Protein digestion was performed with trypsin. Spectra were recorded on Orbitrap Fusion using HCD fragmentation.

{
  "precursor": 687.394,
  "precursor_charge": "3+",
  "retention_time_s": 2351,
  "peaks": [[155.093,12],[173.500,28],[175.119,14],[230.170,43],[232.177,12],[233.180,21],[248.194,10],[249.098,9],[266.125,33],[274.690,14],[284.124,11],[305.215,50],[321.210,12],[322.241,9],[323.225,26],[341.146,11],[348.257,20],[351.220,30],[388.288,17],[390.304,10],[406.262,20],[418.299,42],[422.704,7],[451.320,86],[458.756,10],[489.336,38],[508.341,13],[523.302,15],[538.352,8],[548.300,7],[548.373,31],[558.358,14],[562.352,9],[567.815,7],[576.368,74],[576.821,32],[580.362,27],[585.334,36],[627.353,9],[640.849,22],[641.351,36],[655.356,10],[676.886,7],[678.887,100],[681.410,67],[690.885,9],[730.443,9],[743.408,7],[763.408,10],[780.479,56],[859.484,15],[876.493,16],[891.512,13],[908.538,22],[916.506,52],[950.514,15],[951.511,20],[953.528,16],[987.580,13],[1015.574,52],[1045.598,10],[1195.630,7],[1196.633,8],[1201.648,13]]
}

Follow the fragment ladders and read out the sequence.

A precursor at m/z 687.394 with charge 3+ means a neutral mass of 2059.160 Da.

Start at 19.018 (water plus a proton) and follow the y series from the C-terminus:
y1 451.320: +432.302 = K(+304.21)
y2 580.362: +129.042 = E
y3 681.410: +101.048 = T
y4 780.479: +99.069 = V
y5 908.538: +128.059 = Q
y6 1045.598: +137.060 = H
Gap from the last y ion to MH+: 1014.57 = a gap of unknown composition

From a start of one proton (1.007), the b ions read from the N-terminal end:
b1 418.299: +417.292 = L/I with the terminal +304.21
b2 489.336: +71.037 = A
b3 576.368: +87.032 = S
b5 730.443: +154.075 = a gap, perhaps G + P
b6 859.484: +129.041 = E
b7 916.506: +57.022 = G
b8 1015.574: +99.068 = V

What the steps support is [+304.2071]-LAS[154.075 Da]EGVHQVTEK[+304.2071]; they leave the rest open. L is written for L/I.

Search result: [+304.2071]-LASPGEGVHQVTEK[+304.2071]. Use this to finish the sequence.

154.075: PG, 154.074 by calculation
The whole peptide comes to 2059.156 Da, against 2059.160 measured.

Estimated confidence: very strong, 99%
Peak annotations: 266.13 internal HQ | 284.12 internal PGE | 305.22 tag ion | 341.15 internal PGEG | 390.30 a1 | 418.30 b1 | 451.32 y1 | 489.34 b2 | 523.30 y6++ | 548.30 y13+++ | 548.37 a3 | 558.36 b3-H2O | 562.35 y2-H2O | 567.82 b9-H2O++ | 576.37 b3 | 576.82 b9++ | 580.36 y2 | 640.85 b10++ | 681.41 y3 | 730.44 b5 | 780.48 y4 | 859.48 b6 | 891.51 y5-NH3 | 908.54 y5 | 916.51 b7 | 987.58 a8 | 1015.57 b8 | 1045.60 y6